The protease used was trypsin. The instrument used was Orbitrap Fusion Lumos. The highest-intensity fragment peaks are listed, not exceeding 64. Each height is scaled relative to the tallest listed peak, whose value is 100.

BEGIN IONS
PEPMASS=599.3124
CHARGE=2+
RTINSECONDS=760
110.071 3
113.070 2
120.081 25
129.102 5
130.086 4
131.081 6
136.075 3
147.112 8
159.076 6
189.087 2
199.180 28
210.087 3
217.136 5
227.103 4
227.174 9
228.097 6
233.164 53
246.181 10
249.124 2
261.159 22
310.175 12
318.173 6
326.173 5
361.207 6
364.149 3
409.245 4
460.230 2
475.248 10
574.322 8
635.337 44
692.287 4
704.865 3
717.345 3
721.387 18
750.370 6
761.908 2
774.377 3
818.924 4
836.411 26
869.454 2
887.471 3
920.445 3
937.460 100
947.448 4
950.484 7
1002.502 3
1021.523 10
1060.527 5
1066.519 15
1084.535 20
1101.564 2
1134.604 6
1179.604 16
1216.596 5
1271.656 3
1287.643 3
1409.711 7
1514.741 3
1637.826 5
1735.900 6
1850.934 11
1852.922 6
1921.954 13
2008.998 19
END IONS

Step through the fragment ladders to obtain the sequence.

The neutral mass is 1196.610 Da for the 2+ precursor at m/z 599.3124.

y series, read from the C-terminus, beginning at water plus a proton (19.018):
y1 147.112: +128.094 = K
y2 246.181: +99.069 = V
y3 361.207: +115.026 = D
y4 475.248: +114.041 = N
y5 574.322: +99.074 = V
y6 721.387: +147.065 = F
y7 836.411: +115.024 = D
y8 937.460: +101.049 = T
y9 1084.535: +147.075 = F
Whole peptide (MH+) minus the last y ion: 113.08 = L/I

Calculated mass 1196.608 Da; matched peptide LFTDFVNDVK. Caveat: nothing in these steps tells L from I.

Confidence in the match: 0.99
Assigned peaks: imm F = 120.081 | y1-H2O = 129.102 | y1-NH3 = 130.086 | y1 = 147.112 | a2 = 233.164 | y2 = 246.181 | FT internal = 249.124 | b2 = 261.159 | y3 = 361.207 | FTD internal = 364.149 | y8-H2O++ = 460.230 | y4 = 475.248 | y5 = 574.322 | y6 = 721.387 | y7 = 836.411 | y8 = 937.460 | y9-H2O = 1066.519 | y9 = 1084.535